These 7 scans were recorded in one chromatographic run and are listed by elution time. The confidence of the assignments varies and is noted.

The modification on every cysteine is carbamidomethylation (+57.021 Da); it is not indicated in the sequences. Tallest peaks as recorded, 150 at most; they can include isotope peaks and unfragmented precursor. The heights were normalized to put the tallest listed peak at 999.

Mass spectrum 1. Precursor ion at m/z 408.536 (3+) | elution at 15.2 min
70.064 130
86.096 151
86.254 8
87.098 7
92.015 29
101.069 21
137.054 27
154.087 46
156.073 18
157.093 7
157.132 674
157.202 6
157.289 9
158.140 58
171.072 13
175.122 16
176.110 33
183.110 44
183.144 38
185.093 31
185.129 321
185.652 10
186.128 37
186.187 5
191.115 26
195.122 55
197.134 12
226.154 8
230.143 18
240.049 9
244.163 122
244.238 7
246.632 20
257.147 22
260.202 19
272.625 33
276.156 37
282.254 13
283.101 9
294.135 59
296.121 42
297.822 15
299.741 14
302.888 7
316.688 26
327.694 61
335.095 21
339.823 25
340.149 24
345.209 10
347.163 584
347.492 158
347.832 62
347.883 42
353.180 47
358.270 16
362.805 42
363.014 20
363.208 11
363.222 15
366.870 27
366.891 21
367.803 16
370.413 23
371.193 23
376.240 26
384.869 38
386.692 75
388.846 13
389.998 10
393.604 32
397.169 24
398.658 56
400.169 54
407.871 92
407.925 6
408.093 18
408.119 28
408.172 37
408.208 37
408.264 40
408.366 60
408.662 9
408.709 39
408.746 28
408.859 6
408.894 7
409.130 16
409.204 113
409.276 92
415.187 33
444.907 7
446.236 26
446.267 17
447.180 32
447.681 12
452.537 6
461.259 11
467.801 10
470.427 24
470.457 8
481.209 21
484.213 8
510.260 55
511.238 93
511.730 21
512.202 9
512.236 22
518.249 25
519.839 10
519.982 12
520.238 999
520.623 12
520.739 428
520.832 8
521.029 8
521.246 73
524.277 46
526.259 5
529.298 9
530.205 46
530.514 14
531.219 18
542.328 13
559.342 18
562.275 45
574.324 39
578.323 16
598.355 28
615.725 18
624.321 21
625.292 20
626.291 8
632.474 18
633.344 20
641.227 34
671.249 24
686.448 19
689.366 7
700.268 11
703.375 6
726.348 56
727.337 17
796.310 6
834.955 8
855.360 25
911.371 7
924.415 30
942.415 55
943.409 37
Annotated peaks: nothing assigned
Interpretation: unknown

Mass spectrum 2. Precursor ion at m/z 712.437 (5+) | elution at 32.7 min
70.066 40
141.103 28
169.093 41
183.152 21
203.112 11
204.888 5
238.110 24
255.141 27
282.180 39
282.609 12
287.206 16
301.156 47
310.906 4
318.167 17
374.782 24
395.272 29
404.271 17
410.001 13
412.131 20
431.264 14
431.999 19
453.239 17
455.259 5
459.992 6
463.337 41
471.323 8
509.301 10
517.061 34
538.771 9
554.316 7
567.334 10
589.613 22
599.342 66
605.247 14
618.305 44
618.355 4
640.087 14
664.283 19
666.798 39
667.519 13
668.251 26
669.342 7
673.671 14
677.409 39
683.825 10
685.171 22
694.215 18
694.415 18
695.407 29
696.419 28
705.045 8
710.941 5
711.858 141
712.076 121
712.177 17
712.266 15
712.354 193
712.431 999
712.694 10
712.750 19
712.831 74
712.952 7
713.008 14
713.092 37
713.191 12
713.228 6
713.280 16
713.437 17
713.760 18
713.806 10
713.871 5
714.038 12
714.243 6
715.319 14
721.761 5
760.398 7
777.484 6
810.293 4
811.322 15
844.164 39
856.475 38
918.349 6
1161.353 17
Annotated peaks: nothing assigned
Interpretation: not identified

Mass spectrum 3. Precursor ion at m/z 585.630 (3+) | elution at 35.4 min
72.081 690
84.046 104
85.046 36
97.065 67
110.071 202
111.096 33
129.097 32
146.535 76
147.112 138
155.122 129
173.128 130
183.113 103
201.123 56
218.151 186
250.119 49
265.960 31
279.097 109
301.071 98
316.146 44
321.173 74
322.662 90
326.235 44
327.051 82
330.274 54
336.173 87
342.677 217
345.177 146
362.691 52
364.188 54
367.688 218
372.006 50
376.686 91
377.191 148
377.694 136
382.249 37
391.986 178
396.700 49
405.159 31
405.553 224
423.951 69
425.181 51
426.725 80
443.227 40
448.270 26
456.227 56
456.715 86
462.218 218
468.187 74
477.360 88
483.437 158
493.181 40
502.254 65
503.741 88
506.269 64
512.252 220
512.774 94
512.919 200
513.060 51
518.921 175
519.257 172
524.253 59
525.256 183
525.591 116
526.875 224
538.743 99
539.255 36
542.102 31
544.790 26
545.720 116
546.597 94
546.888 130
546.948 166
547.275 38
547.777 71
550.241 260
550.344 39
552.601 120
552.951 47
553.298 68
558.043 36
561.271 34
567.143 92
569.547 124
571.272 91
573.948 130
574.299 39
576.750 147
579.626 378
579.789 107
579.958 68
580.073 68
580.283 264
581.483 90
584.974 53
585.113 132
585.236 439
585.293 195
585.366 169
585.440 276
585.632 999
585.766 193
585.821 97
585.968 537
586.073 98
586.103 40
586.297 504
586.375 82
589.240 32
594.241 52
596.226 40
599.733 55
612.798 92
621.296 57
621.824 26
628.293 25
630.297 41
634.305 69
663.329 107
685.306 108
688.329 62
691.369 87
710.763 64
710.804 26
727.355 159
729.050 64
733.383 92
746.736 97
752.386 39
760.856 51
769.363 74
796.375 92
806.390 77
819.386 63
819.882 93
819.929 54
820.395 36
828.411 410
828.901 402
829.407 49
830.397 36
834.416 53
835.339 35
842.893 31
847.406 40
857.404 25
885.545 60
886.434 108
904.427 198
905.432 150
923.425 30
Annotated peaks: nothing assigned
Interpretation: none found

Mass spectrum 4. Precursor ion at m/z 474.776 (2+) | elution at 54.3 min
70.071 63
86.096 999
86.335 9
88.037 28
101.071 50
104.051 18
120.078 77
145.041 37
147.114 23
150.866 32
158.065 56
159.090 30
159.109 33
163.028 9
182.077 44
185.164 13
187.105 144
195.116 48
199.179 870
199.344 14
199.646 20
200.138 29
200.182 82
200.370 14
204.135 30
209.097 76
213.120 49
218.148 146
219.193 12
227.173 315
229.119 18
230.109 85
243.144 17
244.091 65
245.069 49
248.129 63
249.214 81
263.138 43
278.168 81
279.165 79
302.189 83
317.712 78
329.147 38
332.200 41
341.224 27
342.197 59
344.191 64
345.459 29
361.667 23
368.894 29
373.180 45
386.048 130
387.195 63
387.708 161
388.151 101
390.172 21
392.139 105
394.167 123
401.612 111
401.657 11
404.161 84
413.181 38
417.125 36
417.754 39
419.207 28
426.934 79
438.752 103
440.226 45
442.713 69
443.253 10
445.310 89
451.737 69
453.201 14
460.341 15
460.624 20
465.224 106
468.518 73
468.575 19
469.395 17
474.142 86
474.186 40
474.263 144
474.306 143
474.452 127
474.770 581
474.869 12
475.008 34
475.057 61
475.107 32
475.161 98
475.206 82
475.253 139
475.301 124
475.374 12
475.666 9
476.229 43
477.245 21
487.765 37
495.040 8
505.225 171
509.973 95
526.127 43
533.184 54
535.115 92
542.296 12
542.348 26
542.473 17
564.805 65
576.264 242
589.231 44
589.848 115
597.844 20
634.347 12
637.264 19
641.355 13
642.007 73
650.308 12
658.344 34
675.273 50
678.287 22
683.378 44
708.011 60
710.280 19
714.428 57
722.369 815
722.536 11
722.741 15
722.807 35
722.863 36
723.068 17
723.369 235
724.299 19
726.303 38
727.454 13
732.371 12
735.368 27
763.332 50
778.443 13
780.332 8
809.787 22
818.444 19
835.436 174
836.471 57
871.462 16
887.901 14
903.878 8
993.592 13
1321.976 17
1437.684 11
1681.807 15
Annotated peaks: nothing assigned
Interpretation: not identified

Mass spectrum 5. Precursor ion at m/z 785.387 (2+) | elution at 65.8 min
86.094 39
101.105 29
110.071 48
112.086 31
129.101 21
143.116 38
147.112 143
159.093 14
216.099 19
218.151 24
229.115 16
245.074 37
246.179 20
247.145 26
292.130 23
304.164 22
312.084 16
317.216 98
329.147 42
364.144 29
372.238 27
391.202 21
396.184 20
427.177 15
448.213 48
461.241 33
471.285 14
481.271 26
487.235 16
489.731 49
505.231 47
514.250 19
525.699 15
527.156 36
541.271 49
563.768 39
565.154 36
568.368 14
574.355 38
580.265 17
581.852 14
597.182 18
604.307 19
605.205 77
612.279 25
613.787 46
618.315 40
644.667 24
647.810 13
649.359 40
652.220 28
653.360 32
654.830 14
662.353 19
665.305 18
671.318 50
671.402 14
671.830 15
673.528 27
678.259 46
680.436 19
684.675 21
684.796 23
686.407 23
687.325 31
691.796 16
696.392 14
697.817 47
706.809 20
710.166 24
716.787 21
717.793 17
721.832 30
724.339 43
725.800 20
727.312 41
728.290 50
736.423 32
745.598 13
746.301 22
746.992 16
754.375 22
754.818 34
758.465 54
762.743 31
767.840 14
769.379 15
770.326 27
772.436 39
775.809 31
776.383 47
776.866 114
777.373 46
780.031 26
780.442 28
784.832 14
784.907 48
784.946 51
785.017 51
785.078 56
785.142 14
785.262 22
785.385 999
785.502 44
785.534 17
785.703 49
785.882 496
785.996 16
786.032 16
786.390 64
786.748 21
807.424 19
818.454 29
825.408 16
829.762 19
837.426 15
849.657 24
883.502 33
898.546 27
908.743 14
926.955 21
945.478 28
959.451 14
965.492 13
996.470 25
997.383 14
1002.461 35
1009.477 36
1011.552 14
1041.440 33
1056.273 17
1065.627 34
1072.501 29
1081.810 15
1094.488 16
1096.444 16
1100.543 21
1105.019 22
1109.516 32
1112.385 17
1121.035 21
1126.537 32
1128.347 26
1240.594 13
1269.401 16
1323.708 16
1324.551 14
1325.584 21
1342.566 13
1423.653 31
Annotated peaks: nothing assigned
Interpretation: no confident match

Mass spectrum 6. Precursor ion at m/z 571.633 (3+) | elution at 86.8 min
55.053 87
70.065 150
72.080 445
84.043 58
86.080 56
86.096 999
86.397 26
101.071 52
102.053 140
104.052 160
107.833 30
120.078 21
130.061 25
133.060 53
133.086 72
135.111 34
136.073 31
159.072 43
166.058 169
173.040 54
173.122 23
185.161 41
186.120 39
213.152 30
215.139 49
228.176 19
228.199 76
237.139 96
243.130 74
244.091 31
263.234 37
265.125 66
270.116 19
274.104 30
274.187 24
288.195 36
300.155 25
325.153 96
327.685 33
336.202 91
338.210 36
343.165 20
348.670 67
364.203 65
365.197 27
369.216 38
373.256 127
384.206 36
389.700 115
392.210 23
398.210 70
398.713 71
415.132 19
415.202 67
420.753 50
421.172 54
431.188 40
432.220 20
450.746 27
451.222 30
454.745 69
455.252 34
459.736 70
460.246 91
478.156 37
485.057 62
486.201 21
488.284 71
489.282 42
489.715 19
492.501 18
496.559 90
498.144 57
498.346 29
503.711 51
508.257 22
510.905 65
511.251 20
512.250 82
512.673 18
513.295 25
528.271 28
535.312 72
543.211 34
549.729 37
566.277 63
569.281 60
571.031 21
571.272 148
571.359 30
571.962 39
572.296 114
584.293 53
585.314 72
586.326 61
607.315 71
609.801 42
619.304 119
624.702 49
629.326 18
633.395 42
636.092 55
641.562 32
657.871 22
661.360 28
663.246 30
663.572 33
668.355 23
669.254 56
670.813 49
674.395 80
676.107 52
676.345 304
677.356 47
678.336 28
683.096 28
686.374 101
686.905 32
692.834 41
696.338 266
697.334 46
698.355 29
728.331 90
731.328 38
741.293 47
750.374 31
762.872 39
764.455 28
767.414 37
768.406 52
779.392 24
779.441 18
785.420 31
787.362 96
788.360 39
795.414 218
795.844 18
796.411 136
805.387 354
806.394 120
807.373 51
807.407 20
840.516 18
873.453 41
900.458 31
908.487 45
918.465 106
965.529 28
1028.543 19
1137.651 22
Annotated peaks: nothing assigned
Interpretation: unassigned

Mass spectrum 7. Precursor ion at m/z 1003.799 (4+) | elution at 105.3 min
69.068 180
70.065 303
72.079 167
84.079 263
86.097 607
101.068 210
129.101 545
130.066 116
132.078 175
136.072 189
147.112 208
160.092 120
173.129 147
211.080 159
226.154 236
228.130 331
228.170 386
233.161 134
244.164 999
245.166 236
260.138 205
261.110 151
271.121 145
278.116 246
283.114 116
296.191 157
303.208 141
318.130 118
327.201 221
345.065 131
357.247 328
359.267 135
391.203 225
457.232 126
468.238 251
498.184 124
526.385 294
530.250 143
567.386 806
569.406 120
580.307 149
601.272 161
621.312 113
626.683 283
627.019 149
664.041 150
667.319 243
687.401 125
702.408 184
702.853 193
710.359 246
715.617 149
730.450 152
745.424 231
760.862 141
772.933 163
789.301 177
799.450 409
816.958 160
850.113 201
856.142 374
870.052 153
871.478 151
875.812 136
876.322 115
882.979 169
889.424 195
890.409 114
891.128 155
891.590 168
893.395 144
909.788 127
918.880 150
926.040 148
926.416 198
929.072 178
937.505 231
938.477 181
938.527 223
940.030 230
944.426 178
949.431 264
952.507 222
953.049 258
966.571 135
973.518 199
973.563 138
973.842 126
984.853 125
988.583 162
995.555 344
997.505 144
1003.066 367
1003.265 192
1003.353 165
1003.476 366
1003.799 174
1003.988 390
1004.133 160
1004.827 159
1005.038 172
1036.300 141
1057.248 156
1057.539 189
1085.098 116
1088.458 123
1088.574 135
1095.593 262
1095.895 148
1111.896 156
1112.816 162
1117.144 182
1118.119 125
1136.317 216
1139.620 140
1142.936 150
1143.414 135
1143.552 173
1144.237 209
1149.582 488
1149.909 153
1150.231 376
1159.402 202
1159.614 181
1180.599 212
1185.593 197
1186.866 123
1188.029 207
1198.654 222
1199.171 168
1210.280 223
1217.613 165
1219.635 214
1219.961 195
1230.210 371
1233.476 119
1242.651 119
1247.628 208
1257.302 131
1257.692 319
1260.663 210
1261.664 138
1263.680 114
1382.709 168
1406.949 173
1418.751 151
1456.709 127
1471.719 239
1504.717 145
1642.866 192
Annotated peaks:
y1	147.112
y2	244.164
y3	357.247
y5	567.386
y6	730.450
y8	973.518
y9	1159.614
y9++	580.307
y10	1260.663
y12	1504.717
b2	228.170
b18+++	664.041
y1-H2O	129.101
y2-H2O	226.154
y10-H2O	1242.651
b15-NH3++	816.958
b25-NH3++	1418.751
Imm-P	70.065
Imm-V	72.079
Imm-K-NH3	84.079
Imm-L/I	86.097
Imm-Y	136.072
y2 isotope	245.166
y10 isotope	1261.664
Interpretation: KVPVLVHHNKPLAESQVILEYIDETWENYPILPK [highly likely, 90%]

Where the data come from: Taxonomy: Morus alba. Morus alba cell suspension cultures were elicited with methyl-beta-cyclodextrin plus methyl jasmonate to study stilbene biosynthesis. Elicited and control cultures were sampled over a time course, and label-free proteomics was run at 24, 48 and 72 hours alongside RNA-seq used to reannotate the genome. Conditions of this sample: material: suspension culture cells; extract: total protein, phenol extraction, tryptic digest; time: 48 h. Peptides were produced with trypsin as the protease. Fragmentation by CID; spectra measured on 6550 iFunnel Q-TOF LC/MS.